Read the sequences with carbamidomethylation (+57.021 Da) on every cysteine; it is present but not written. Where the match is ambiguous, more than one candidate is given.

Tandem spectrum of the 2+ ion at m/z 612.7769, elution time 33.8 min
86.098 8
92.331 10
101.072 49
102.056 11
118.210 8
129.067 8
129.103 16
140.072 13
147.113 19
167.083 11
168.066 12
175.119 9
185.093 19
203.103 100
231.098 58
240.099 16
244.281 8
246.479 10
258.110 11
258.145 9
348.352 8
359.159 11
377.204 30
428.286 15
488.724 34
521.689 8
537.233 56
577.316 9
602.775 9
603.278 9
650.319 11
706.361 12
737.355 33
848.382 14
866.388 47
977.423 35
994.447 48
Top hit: TEQESLCTEK
P(correct): 0.99
PTMs: only the fixed ones | Theoretical neutral mass: 1223.5340 Da | Backbone bonds with an ion: 7 of 9 | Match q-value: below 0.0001 | Precursor neutral mass: 1223.539 Da
Annotated peaks:
  86.098 imm. L/I
  101.072 imm. Q
  102.056 imm. E
  129.103 y1-18
  147.113 y1
  203.103 a2
  231.098 b2
  240.099 internal-EQ-18
  258.110 internal-EQ
  258.145 y2-18
  359.159 b3
  377.204 y3
  488.724 y8-18^2
  537.233 y4
  650.319 y5
  737.355 y6
  848.382 y7-18
  866.388 y7
  977.423 y8-17
  994.447 y8

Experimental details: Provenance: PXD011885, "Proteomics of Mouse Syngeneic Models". Origin (species): Mus musculus. Lysis in 100 mM sodium carbonate; 20,000 g pellet as membrane fraction solubilised in RIPA; FASP digestion with trypsin/LysC; nano-LC C18 EASY-Spray column on Q Exactive, label-free (LFQ). Recorded for this sample: strain: F9; tumor type: teratocarcinoma; extract: membrane-enriched fraction. Peptides were generated by digestion with trypsin. Mass spectrometer: Q Exactive. Fragmentation method: HCD.